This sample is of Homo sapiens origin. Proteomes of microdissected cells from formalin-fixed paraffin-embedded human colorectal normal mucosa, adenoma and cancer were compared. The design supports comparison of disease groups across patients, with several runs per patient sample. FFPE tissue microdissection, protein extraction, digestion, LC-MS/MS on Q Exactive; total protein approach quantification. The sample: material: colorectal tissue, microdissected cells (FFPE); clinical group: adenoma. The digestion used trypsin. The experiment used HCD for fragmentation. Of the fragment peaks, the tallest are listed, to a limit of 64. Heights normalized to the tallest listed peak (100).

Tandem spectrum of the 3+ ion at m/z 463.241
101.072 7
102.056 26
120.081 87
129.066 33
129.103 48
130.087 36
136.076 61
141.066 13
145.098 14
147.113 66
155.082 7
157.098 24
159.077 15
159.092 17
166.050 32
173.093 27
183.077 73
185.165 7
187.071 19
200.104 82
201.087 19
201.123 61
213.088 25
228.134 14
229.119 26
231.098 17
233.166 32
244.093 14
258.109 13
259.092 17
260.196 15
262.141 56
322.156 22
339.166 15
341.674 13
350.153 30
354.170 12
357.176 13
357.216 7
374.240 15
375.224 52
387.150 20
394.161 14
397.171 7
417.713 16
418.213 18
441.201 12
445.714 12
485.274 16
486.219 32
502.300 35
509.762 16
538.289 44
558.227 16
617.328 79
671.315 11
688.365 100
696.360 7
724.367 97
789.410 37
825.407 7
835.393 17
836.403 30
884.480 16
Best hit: VGAEELTADQNLK
Reliability: 99%
Not ruled out: none close
PTMs: none
Formula: C58H98N16O23
Share of listed intensity explained: 34%
Peak labels:
ion	m/z
imm Q	101.072
imm E	102.056
a2	129.103
y1-NH3	130.087
y1	147.113
b2	157.098
b3	228.134
internal GAE	258.109
y2	260.196
b4-H2O	339.166
b4	357.176
y3-NH3	357.216
y3	374.240
internal GAEE	387.150
y4-NH3	485.274
b5	486.219
y4	502.300
y5	617.328
y6	688.365
y7	789.410
y8-H2O	884.480